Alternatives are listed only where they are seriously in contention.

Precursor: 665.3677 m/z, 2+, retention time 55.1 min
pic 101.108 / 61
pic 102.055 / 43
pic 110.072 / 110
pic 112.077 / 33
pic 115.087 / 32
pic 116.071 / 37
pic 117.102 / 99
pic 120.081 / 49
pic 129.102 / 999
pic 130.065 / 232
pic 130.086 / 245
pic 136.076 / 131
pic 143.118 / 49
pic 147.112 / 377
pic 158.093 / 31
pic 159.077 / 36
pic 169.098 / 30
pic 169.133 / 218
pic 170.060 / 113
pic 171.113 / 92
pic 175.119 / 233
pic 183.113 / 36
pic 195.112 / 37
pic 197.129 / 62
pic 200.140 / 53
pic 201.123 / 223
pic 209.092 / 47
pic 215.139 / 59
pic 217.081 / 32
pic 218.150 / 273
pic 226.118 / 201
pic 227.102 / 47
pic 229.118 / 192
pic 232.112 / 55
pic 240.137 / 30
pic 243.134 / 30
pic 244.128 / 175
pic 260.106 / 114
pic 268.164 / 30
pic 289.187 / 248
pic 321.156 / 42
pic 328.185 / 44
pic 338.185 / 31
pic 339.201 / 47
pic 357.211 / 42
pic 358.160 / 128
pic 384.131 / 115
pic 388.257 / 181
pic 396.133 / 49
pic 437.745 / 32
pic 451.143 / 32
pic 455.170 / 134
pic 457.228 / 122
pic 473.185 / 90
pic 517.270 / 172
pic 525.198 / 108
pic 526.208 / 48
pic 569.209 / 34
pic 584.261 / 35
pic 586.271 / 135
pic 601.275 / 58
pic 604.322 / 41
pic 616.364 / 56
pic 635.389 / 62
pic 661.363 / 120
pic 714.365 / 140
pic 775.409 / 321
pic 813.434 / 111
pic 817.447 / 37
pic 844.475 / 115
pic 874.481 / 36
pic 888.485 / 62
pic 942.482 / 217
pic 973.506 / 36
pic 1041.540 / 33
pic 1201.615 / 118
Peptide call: KDLEDIVEVAAK
Reliability: 99%
PTMs: none
Precursor error: +1.6 ppm
Bonds covered: 11 of 11
Neutral mass: 1328.721 Da
Annotated peaks: {"y1": 147.11, "y2": 218.15, "y3": 289.19, "y4": 388.26, "y6": 616.36, "y8": 844.48, "y9": 973.51, "y11": 1201.62, "b2": 244.13, "b3": 357.21, "b5": 601.28, "b6": 714.37, "b7": 813.43, "b8": 942.48, "b9": 1041.54, "y1-H2O": 129.10, "y1-NH3": 130.09, "y2-H2O": 200.14, "y2-NH3": 201.12, "b2-H2O": 226.12, "b2-NH3": 227.10, "b3-H2O": 339.20, "b5-NH3": 584.26, "a1": 101.11, "int(DIV)": 328.19, "int(DLE)": 358.16, "int(EDIV)": 457.23, "int(DLED)": 473.19, "E immonium": 102.06}

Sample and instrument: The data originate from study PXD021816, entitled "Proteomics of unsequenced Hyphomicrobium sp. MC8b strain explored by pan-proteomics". The material is from Hyphomicrobium sp. MC8b. Experimental condition: strain: MC8b; material: cells; medium: mineral minimal medium; time: exponential phase; genome: PRJEB40967. Cleavage enzyme: trypsin. Data acquired on Q Exactive HF.